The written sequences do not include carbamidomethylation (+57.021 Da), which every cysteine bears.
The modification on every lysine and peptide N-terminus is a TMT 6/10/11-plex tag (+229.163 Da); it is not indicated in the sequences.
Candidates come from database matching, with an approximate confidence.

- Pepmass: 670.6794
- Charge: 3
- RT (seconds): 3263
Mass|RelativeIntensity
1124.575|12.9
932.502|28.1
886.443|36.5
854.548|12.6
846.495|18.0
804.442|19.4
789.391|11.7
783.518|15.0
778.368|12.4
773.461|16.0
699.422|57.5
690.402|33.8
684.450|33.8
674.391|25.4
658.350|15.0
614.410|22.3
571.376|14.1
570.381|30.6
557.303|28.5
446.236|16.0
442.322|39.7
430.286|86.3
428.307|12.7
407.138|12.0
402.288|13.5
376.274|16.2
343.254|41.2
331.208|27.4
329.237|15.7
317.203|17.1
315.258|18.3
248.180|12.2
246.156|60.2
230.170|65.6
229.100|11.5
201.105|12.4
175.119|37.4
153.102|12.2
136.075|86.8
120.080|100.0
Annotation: 120.080 = Imm-F, 136.075 = Imm-Y, 175.119 = y1, 201.105 = int(PM-CO), 229.100 = int(PM), 230.170 = cleaved tag, 246.156 = y2, 315.258 = a1, 343.254 = b1, 442.322 = b2, 557.303 = y5, 570.381 = b3, 658.350 = y6, 699.422 = b4, 789.391 = y7, 846.495 = b5, 886.443 = y8, 1124.575 = b7
Candidate peptides:
* IVQEFYDPMTPVN[Deamidated]AR - 98%
Modifications: deamidation on N13; Calculated mass: 2009.0131 Da; Intensity explained: 59%; Bond coverage: 11 of 14; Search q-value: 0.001; Protein match: Claudin-1 (CLDN1, O95832); Protein positions: 144-158; Species: Homo sapiens; Precursor neutral mass: 2009.016 Da

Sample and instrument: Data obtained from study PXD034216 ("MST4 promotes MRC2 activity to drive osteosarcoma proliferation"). The biological material was derived from Homo sapiens. Recorded for this sample: strain: SaOS-2; material: osteosarcoma cells; tmt mix: MST4 overexpression and empty vector control, three replicates each. enzyme=trypsin. Instrument: Orbitrap Fusion; fragmentation: HCD.